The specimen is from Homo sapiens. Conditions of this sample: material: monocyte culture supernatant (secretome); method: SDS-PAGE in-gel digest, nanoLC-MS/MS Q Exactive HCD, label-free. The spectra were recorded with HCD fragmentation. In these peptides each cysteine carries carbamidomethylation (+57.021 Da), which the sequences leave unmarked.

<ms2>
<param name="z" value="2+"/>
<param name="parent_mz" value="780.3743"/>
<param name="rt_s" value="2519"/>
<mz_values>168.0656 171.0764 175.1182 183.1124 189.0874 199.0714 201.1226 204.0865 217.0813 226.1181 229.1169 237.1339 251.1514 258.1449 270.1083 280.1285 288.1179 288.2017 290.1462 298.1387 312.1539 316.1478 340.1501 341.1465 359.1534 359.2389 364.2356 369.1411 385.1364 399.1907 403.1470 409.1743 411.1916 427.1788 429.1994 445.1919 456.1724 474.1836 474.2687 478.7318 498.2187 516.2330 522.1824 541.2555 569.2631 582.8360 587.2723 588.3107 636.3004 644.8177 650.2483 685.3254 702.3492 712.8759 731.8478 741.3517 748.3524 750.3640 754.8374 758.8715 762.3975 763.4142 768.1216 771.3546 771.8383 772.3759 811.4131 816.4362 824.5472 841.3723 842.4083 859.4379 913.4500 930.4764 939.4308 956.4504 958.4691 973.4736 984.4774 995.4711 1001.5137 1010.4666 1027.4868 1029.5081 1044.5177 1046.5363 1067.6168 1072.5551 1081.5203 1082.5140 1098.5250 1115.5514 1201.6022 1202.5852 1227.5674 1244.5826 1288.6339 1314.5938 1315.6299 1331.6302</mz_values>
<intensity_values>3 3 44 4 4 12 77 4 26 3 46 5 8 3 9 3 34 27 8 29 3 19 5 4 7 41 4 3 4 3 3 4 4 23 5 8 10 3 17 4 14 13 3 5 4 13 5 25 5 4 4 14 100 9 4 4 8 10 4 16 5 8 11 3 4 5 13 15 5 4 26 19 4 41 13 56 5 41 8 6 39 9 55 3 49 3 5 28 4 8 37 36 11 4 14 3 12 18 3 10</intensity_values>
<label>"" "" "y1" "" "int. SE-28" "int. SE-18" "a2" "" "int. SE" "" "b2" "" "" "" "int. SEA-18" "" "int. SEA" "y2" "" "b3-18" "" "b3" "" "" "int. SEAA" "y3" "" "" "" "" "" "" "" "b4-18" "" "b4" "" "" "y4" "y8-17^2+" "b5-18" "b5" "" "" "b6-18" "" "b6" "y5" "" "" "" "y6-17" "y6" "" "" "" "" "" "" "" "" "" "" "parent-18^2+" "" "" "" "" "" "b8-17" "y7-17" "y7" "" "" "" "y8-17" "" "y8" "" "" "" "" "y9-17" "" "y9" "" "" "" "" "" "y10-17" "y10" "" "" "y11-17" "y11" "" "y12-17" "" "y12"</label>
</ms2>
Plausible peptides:
1. DLSEAANR[Deamidated]NNDALR (99%)
PTMs: citrullination on R8
Error: +0.3 ppm
Share of listed intensity explained: 68%
Protein match: Vimentin (VIM, P08670)
Precursor neutral mass: 1558.734 Da
Order not fixed by the main ion series: D1-L2